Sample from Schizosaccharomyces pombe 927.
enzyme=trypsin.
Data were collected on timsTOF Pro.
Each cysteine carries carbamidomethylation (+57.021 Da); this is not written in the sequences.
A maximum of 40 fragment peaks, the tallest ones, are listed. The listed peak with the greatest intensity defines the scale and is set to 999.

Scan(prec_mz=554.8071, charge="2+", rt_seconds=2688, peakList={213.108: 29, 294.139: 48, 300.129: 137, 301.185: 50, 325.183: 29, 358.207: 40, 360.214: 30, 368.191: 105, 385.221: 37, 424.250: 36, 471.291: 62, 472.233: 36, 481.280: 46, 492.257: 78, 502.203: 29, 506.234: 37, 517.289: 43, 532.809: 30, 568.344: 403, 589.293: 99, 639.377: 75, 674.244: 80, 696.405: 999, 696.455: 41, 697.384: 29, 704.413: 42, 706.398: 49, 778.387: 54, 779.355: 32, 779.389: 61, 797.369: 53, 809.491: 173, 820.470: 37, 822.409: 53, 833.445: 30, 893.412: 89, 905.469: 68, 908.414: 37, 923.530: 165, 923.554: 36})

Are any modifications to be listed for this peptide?
Nope.

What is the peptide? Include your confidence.
GQNIGAPLGGPK - high

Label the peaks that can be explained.
300.129 = b3+; 301.185 = y3+; 358.207 = y4+; 471.291 = y5+; 568.344 = y6+; 639.377 = y7+; 696.405 = y8+; 809.491 = y9+; 923.530 = y10+

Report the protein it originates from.
Multiprotein-bridging factor 1 (mbf1, O94700), residues 135 to 146.

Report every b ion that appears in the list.
b3.